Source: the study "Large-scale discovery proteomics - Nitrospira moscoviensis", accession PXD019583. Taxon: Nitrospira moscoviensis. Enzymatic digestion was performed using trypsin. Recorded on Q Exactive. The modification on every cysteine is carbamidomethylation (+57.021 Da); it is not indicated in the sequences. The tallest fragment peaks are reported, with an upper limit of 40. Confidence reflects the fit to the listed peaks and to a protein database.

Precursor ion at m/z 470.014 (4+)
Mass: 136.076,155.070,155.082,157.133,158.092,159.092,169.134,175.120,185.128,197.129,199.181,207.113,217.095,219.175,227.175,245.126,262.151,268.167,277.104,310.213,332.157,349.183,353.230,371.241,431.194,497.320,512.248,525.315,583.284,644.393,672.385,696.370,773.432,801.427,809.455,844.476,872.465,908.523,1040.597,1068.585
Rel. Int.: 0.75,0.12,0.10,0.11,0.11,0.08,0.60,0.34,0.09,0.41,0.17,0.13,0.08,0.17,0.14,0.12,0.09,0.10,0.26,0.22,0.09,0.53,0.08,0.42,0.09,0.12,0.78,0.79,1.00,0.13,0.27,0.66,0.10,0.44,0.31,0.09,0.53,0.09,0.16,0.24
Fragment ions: 583.28: y5+; 525.32: b5+; 512.25: y4+; 136.08: immonium Y; 696.37: y6+; 169.13: internal-PV-CO; 349.18: y3+; 872.47: b8+; 801.43: b7+; 371.24: b3+; 197.13: internal-PV; 175.12: y1+; 809.46: y7+; 672.39: b6+; 1068.59: b10+; 310.21: internal-PVL; 199.18: internal-LL-CO; 1040.60: a10+; 227.18: internal-LL; 644.39: a6+; 245.13: y2-NH3+; 497.32: a5+; 157.13: internal-LA-CO; 158.09: y1-NH3+; 268.17: internal-APV; 155.08: internal-PG; 773.43: a7+; 185.13: internal-LA; 262.15: y2+; 908.52: y8+; 431.19: internal-PGFE; 844.48: a8+; 332.16: y3-NH3+; 353.23: b3-H2O+
ID: RLTPGFEAPVLLAYSSR 0.99
Mods: none
Chemical formula: C86H137N23O24
Share of listed intensity explained: 92%
Bond coverage: 13 of 16
Source protein: Glutamine synthetase (glnA, A0A0K2G9R8)
Precursor neutral mass: 1876.027 Da
Residues the ladder does not order: R1-T3, P4-G5